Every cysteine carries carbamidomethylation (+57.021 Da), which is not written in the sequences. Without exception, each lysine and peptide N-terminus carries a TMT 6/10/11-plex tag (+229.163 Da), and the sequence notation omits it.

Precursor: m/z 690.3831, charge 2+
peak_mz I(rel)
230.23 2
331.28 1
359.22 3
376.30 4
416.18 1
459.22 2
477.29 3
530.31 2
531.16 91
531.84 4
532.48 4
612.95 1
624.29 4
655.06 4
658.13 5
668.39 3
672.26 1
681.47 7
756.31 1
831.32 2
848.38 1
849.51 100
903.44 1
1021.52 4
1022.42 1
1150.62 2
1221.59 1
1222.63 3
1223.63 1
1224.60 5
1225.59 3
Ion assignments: 376.30: y1 | 477.29: y2 | 624.29: y3 | 849.51: y5 | 1021.52: y7 | 416.18: b2 | 531.16: b3 | 756.31: b5 | 903.44: b6 | 459.22: y2-H2O | 681.47: prec-H2O^2+ | 1022.42: y7 isotope
Possible peptides:
* EGDPQFTK: secure
Molecular formula: C56[13C]8H100N12[15N]2O19; Precursor mass error: +1.3 ppm; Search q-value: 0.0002; Precursor neutral mass: 1378.752 Da; Residues the ladder does not order: P4-Q5

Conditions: Sample organism: Paratrimastix pyriformis. Sample conditions: material: cells; tmt channels: differential centrifugation subcellular fractions (LOPIT). Enzyme: trypsin. Mass spectrometer: Orbitrap Fusion. Fragmentation method: CID. Expect fragment mass errors of up to 0.5 m/z.